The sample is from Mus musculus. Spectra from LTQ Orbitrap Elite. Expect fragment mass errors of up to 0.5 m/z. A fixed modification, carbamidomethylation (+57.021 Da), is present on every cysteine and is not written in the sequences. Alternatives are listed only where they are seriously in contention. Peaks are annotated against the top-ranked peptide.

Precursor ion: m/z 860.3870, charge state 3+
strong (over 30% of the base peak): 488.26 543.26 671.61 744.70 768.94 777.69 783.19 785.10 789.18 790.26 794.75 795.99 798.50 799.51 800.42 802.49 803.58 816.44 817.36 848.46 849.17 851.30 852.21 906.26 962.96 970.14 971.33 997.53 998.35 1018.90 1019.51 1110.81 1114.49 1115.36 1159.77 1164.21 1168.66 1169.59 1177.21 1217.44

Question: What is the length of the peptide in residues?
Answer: 24 residues long.

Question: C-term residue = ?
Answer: K = lysine.

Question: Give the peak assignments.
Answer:
  488.26 y4
  543.26 b6
  799.51 b16^2
  800.42 b9
  962.96 b19^2
  1018.90 y18^2
  1159.77 b22^2
  1217.44 b23^2

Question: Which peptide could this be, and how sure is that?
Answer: PGVSSDGAEKPSVKEENVNS[Phospho]PEDK (prob. 0.98)

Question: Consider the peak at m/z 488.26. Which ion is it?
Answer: Ion: y4. m/z: 488.26. Corresponds to the last 4 residues (PEDK), charge 1+.

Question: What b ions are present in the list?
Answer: b6, b9, b16, b19, b22 and b23.

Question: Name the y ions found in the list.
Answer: y4 and y18.